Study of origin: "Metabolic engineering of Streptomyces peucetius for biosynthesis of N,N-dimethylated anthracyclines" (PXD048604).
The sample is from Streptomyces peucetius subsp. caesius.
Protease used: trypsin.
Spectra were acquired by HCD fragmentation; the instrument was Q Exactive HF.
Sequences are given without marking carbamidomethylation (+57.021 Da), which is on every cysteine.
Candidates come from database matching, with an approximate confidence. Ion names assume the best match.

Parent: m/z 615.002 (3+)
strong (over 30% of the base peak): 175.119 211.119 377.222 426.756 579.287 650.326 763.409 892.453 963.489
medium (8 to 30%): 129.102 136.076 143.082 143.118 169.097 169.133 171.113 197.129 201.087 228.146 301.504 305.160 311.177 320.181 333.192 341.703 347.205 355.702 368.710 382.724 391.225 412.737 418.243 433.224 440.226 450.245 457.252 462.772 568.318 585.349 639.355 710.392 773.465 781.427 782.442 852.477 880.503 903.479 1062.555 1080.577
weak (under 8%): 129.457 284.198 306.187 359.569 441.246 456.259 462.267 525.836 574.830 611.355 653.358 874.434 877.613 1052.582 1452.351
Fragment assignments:
y1	175.119
y3	450.245
y4	579.287
y5	650.326
y6	763.409
y7	892.453
y8	963.489
y9	1062.555
b2	228.146
b4	440.226
b5	568.318
b6	639.355
b6 2+	320.181
b7	710.392
b7 2+	355.702
b8	781.427
b8 2+	391.225
b9	880.503
b11	1080.577
y2-NH3	305.160
y3-NH3	433.224
y7-H2O	874.434
b2-NH3	211.119
b6-H2O 2+	311.177
a11	1052.582
AA internal	143.082
AV-CO internal	143.118
AV internal	171.113
AE internal	201.087
Best candidate: ARPDKAAAVAELAEQFR
Confidence: confident
Calculated monoisotopic mass: 1841.9748 Da
Bond coverage: 13 of 16
Observed mass: 1841.984 Da